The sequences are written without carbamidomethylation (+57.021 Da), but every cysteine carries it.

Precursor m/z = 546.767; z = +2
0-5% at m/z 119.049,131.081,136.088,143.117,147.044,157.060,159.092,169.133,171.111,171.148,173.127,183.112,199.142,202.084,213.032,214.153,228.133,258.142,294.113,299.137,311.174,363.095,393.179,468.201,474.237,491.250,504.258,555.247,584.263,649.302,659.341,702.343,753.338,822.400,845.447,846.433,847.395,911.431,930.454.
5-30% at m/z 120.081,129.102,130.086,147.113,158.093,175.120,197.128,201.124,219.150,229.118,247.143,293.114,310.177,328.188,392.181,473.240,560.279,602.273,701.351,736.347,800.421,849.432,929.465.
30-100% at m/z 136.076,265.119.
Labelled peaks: 136.076 = imm. Y | 265.119 = a(2) | 293.114 = b(2) | 129.102 = y(1)-H2O | 800.421 = y(6) | 147.113 = y(1) | 310.177 = y(2) | 701.351 = y(5) | 130.086 = y(1)-NH3 | 473.240 = y(3) | 328.188 = int EVV | 229.118 = int EV | 201.124 = int EV-CO | 929.465 = y(7) | 392.181 = b(3) | 199.142 = int VV | 171.148 = int VV-CO | 555.247 = int VEYY | 491.250 = b(4)
Leading candidate: YEVVEYYK, 99%
Formula: C53H73N9O16
Theoretical neutral mass: 1091.5175 Da
Bond coverage: 7 of 7
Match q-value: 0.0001
Order taken from the database: none

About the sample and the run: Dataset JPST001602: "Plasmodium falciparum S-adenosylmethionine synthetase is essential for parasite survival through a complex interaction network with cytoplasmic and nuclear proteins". The study characterises S-adenosylmethionine synthetase (PfSAMS) of Plasmodium falciparum with a conditional knockdown and proximity-dependent biotin identification (BioID). Parasite lines expressing PfSAMS fused to GFP-BirA were biotin-labelled, and biotinylated proteins from schizonts or gametocytes were enriched on streptavidin and compared with controls to define the PfSAMS interaction network. Conditions of this sample: organism: Plasmodium falciparum; strain: NF54; extract: streptavidin pull-down of biotinylated proteins; method: nanoLC-MS/MS Orbitrap Exploris 480 DDA positive mode. The peptides result from digestion with trypsin. Which fragmentation method? HCD.